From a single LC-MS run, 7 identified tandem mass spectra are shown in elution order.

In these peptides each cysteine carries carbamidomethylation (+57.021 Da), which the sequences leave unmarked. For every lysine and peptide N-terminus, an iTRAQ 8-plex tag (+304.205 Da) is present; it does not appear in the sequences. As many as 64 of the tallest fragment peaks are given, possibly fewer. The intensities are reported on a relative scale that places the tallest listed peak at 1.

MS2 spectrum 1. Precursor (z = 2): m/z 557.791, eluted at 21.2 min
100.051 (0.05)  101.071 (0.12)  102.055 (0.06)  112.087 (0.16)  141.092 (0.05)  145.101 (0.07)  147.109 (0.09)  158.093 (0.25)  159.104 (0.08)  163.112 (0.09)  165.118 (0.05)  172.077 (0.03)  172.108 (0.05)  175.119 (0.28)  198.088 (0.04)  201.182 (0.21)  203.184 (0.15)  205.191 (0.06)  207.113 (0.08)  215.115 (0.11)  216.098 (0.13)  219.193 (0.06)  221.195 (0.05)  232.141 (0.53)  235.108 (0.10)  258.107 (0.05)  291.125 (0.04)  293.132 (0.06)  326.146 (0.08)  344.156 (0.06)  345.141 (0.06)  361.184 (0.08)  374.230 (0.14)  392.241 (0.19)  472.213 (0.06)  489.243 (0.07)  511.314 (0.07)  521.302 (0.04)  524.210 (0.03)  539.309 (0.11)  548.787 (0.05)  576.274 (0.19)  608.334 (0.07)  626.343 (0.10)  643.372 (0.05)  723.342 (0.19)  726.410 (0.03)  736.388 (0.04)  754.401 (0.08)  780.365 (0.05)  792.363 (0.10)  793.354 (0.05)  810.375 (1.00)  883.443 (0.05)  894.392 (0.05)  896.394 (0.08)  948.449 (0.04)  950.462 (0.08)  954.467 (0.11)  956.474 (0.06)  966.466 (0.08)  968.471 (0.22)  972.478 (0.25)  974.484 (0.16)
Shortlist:
1. SFSQEGR (secure, 99%)
Matched intensity: 42%
Measured neutral mass: 1113.567 Da
Explained peaks:
* 175.12 = y1
* 232.14 = y2
* 361.18 = y3
* 489.24 = y4
* 576.27 = y5
* 723.34 = y6
* 392.24 = b1
* 539.31 = b2
* 626.34 = b3
* 754.40 = b4
* 883.44 = b5
* 158.09 = y1-NH3
* 215.12 = y2-NH3
* 344.16 = y3-NH3
* 472.21 = y4-NH3
* 521.30 = b2-H2O
* 608.33 = b3-H2O
* 736.39 = b4-H2O
* 511.31 = a2
* 726.41 = a4
* 548.79 = parent-H2O++
* 345.14 = int(SQE)
* 101.07 = immonium Q
* 102.06 = immonium E
* 112.09 = immonium R-NH3

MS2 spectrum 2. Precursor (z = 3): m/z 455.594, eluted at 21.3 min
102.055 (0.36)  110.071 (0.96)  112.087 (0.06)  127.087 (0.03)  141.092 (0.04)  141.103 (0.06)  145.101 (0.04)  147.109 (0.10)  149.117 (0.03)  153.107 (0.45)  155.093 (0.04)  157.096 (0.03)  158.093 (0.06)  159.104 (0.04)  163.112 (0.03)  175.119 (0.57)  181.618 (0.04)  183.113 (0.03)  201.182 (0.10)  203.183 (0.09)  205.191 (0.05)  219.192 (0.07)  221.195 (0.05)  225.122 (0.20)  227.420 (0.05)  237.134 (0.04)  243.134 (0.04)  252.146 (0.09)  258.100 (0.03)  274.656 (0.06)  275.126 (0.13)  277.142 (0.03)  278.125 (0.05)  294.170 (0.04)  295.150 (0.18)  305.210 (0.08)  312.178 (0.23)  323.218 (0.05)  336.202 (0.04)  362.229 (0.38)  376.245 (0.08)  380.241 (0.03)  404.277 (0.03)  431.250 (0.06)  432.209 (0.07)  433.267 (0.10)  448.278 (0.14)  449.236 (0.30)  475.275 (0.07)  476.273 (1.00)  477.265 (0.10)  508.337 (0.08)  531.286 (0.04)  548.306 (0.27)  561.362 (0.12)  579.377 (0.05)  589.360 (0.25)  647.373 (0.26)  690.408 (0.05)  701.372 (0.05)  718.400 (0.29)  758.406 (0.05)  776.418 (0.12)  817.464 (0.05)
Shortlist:
1. GNLEVVHHR (secure, 99%)
Matched intensity: 74%
Measured neutral mass: 1363.760 Da
Explained peaks:
* 175.12 = y1
* 312.18 = y2
* 449.24 = y3
* 225.12 = y3++
* 548.31 = y4
* 274.66 = y4++
* 647.37 = y5
* 776.42 = y6
* 362.23 = b1
* 476.27 = b2
* 589.36 = b3
* 718.40 = b4
* 817.46 = b5
* 158.09 = y1-NH3
* 295.15 = y2-NH3
* 432.21 = y3-NH3
* 531.29 = y4-NH3
* 758.41 = y6-H2O
* 701.37 = b4-NH3
* 448.28 = a2
* 561.36 = a3
* 690.41 = a4
* 237.13 = int(VH)
* 243.13 = int(LE)
* 275.13 = int(HH)
* 336.20 = int(VVH)
* 102.06 = immonium E
* 110.07 = immonium H
* 112.09 = immonium R-NH3
* 305.21 = intact tag

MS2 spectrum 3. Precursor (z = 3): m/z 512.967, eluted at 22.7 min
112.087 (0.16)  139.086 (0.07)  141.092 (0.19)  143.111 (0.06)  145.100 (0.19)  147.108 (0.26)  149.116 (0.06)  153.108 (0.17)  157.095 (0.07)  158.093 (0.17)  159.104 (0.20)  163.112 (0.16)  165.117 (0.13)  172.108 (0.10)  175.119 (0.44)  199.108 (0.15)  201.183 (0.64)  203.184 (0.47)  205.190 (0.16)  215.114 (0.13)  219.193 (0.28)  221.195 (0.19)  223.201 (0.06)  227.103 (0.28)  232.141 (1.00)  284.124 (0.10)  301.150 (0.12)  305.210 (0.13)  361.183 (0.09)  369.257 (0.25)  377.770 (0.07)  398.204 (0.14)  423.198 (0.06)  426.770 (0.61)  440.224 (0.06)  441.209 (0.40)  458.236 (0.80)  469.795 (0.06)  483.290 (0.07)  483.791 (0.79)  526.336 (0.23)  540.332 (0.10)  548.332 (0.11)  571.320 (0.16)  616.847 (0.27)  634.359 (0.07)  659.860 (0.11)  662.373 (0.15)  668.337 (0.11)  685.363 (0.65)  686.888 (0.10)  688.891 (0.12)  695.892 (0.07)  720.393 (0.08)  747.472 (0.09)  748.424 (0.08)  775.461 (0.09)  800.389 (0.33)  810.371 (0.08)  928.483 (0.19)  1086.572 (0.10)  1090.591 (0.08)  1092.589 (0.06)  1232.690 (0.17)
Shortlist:
1. KDNIPEGR (secure, 99%)
Matched intensity: 53%
Measured neutral mass: 1535.879 Da
Explained peaks:
* 175.12 = y1
* 232.14 = y2
* 361.18 = y3
* 458.24 = y4
* 571.32 = y5
* 685.36 = y6
* 800.39 = y7
* 369.26 = b1++
* 426.77 = b2++
* 483.79 = b3++
* 540.33 = b4++
* 158.09 = y1-NH3
* 215.11 = y2-NH3
* 440.22 = y4-H2O
* 441.21 = y4-NH3
* 668.34 = y6-NH3
* 199.11 = int(PE-CO)
* 227.10 = int(PE)
* 284.12 = int(PEG)
* 112.09 = immonium R-NH3
* 305.21 = intact tag

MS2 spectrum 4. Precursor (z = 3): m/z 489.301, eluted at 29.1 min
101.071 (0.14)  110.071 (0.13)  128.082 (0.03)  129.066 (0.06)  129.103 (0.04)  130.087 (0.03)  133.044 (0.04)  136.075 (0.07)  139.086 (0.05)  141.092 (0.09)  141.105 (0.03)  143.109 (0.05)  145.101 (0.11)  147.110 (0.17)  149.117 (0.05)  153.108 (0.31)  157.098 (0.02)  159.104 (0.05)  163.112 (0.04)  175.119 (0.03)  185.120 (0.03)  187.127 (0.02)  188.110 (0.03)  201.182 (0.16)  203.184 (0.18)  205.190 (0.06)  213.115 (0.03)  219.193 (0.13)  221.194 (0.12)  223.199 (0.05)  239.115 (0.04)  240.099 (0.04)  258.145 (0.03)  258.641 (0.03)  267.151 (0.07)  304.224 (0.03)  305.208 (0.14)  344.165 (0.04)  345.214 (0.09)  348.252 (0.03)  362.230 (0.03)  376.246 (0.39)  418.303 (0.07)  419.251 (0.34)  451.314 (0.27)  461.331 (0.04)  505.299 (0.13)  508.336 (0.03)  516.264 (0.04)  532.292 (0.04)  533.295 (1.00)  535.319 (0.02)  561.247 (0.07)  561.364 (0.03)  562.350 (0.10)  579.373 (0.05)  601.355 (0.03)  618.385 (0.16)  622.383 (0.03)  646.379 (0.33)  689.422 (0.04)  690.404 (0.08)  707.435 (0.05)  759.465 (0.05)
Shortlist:
1. NNLIQQK (secure, 99%)
Matched intensity: 47%
Measured neutral mass: 1464.881 Da
Explained peaks:
* 451.31 = y1
* 579.37 = y2
* 707.44 = y3
* 419.25 = b1
* 533.30 = b2
* 646.38 = b3
* 759.47 = b4
* 561.36 = y2-H2O
* 562.35 = y2-NH3
* 689.42 = y3-H2O
* 690.40 = y3-NH3
* 516.26 = b2-NH3
* 505.30 = a2
* 618.39 = a3
* 101.07 = immonium Q
* 305.21 = intact tag

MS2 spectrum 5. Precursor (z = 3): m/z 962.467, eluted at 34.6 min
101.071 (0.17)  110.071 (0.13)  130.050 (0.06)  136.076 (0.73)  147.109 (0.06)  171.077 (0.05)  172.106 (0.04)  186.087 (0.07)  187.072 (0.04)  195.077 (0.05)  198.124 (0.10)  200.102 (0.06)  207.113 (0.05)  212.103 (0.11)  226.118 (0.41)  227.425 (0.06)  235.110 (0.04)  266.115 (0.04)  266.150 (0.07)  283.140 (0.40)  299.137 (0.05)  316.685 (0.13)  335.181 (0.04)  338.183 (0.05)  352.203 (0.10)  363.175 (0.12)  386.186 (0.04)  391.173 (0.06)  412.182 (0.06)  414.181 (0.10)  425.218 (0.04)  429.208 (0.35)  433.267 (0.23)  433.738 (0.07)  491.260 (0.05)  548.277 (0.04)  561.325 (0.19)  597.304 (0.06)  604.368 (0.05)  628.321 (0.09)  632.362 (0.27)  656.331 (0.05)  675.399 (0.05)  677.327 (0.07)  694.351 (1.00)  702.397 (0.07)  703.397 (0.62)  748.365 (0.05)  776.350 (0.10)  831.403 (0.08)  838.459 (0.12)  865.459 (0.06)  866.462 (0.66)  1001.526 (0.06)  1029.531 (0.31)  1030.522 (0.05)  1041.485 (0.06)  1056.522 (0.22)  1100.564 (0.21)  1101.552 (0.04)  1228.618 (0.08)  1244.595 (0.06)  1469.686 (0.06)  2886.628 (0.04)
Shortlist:
1. QQAAYYAQTSPQGMPQHPPAPQGQ (secure, 99%)
Matched intensity: 79%
Measured neutral mass: 2884.379 Da
Explained peaks:
* 429.21 = y4
* 597.30 = y6
* 694.35 = y7
* 831.40 = y8
* 1056.52 = y10
* 1244.60 = y12
* 1469.69 = y14
* 433.27 = b1
* 561.33 = b2
* 632.36 = b3
* 703.40 = b4
* 866.46 = b5
* 1029.53 = b6
* 1100.56 = b7
* 1228.62 = b8
* 130.05 = y1-NH3
* 186.09 = y2-H2O
* 187.07 = y2-NH3
* 412.18 = y4-NH3
* 677.33 = y7-NH3
* 604.37 = a3
* 1001.53 = a6
* 172.11 = int(QA-CO)
* 198.12 = int(PQ-CO)
* 200.10 = int(QA)
* 226.12 = int(PQ)
* 266.15 = int(PPA)
* 283.14 = int(PQG)
* 363.18 = int(PQH)
* 491.26 = int(PPAPQ)
* 548.28 = int(PPAPQG)
* 101.07 = immonium Q
* 110.07 = immonium H
* 136.08 = immonium Y

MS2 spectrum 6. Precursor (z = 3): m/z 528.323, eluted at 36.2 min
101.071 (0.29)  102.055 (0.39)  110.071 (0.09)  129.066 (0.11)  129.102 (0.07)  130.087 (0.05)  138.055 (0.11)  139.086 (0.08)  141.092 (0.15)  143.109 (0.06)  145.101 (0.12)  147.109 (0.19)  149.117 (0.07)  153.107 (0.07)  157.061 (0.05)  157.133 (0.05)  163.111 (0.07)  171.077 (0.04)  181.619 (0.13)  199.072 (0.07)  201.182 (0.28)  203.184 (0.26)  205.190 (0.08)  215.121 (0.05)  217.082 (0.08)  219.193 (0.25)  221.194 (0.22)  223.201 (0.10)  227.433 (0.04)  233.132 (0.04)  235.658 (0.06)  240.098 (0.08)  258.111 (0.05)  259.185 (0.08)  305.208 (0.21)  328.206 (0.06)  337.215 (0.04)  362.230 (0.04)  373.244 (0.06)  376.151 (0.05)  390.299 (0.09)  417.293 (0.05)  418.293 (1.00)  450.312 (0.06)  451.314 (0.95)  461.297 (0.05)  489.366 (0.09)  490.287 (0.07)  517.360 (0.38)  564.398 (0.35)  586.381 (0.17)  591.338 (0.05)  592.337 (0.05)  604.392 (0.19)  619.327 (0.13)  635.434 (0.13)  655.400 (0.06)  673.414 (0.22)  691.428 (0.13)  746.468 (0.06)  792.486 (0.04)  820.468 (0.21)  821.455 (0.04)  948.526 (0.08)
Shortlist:
1. LVSSEQALK (secure, 99%)
Matched intensity: 56%
Measured neutral mass: 1581.947 Da
Explained peaks:
* 451.31 = y1
* 564.40 = y2
* 635.43 = y3
* 490.29 = y6++
* 418.29 = b1
* 517.36 = b2
* 604.39 = b3
* 691.43 = b4
* 820.47 = b5
* 948.53 = b6
* 746.47 = y4-NH3
* 586.38 = b3-H2O
* 673.41 = b4-H2O
* 390.30 = a1
* 489.37 = a2
* 101.07 = immonium Q
* 102.06 = immonium E
* 305.21 = intact tag

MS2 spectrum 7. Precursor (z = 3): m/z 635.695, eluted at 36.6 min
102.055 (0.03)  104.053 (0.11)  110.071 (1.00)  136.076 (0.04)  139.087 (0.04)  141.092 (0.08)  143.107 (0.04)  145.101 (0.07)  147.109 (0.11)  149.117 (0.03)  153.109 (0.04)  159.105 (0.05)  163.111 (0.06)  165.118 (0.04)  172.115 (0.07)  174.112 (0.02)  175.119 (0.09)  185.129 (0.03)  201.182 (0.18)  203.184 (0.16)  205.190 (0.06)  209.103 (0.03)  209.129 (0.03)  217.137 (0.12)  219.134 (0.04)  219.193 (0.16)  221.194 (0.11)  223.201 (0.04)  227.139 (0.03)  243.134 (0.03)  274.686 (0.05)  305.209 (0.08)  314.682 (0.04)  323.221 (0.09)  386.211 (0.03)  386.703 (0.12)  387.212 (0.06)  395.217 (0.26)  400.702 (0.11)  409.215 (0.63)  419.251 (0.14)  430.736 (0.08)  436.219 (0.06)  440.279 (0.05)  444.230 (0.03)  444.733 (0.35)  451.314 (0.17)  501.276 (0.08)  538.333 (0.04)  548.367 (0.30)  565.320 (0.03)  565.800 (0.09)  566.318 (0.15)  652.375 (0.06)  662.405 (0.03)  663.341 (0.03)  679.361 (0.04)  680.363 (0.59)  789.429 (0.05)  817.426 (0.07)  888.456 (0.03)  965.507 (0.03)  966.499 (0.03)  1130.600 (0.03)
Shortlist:
1. NFNHALELNPK (secure, 99%)
Matched intensity: 62%
Measured neutral mass: 1904.063 Da
Explained peaks:
* 451.31 = y1
* 548.37 = y2
* 274.69 = y2++
* 662.41 = y3
* 419.25 = b1
* 566.32 = b2
* 680.36 = b3
* 817.43 = b4
* 409.22 = b4++
* 888.46 = b5
* 444.73 = b5++
* 501.28 = b6++
* 1130.60 = b7
* 565.80 = b7++
* 679.36 = b9++
* 663.34 = b3-NH3
* 400.70 = b4-NH3++
* 436.22 = b5-NH3++
* 538.33 = a2
* 652.38 = a3
* 789.43 = a4
* 185.13 = int(AL)
* 209.10 = int(HA)
* 243.13 = int(LE)
* 102.06 = immonium E
* 110.07 = immonium H
* 305.21 = intact tag

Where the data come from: Origin (species): Capra hircus. Sample details: strain: Anhui white goat; material: ovary; itraq mix: prepubertal and pubertal ovaries. The sample was digested using trypsin. Instrument of acquisition: Q Exactive HF.